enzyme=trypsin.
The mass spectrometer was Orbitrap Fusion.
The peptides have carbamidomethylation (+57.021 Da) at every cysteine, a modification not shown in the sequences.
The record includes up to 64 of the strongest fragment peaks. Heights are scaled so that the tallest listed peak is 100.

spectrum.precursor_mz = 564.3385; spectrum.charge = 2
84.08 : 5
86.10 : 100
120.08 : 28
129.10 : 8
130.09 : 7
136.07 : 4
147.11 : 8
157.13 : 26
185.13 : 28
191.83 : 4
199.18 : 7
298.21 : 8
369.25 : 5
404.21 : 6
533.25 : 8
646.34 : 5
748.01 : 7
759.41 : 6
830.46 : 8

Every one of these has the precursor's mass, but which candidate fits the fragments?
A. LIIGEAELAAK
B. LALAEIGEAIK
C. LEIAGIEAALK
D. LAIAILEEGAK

Pick D, LAIAILEEGAK. Counting the matched b and y ions gives 1 for A, 6 for B, 1 for C and 9 for D.

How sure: 99%
Identified fragments:
| m/z | ion |
|---|---|
| 147.11 | y1 |
| 404.21 | y4 |
| 533.25 | y5 |
| 646.34 | y6 |
| 759.41 | y7 |
| 830.46 | y8 |
| 185.13 | b2 |
| 298.21 | b3 |
| 369.25 | b4 |
| 129.10 | y1-18 |
| 130.09 | y1-17 |
| 157.13 | a2 |
| 84.08 | immonium K-17 |
| 86.10 | immonium L/I |